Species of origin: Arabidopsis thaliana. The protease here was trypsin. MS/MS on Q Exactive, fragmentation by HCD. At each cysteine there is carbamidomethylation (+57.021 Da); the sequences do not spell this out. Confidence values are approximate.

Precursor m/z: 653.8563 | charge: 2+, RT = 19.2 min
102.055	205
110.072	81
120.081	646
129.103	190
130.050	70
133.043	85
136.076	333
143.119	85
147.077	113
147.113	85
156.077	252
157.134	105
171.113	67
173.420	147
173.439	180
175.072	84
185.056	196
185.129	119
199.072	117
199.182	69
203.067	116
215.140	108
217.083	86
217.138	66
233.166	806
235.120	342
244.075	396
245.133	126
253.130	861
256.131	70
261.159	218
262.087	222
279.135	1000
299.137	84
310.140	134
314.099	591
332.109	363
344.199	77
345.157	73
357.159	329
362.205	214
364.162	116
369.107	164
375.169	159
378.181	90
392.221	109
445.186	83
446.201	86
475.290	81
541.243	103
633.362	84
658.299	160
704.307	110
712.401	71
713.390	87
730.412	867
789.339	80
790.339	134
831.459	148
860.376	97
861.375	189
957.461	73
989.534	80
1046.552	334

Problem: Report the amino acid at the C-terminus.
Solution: Lysine, K.

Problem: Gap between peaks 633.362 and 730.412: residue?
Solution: The gap comes to 97.050. The residue that fits is proline (P), residue mass 97.053.

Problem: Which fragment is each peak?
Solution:
  120.081 imm. F
  129.103 y1-H2O
  147.113 y1
  233.166 a2
  256.131 TPG internal
  261.159 b2
  344.199 y3-H2O
  362.205 y3
  475.290 y4
  633.362 y6
  712.401 y7-H2O
  713.390 y7-NH3
  730.412 y7
  831.459 y8
  989.534 y10
  1046.552 b11

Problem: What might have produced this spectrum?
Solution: LFGGTTPGTITNK [very high]

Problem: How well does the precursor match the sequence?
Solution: Calc. m/z 653.8537, error +4.0 ppm.

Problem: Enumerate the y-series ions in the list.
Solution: y1, y3, y4, y6, y7, y8 and y10.

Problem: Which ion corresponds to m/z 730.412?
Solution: The ion at m/z 730.412 is y7, corresponding to the last 7 residues (PGTITNK), charge 1+.

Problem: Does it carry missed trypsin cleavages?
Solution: The peptide contains none.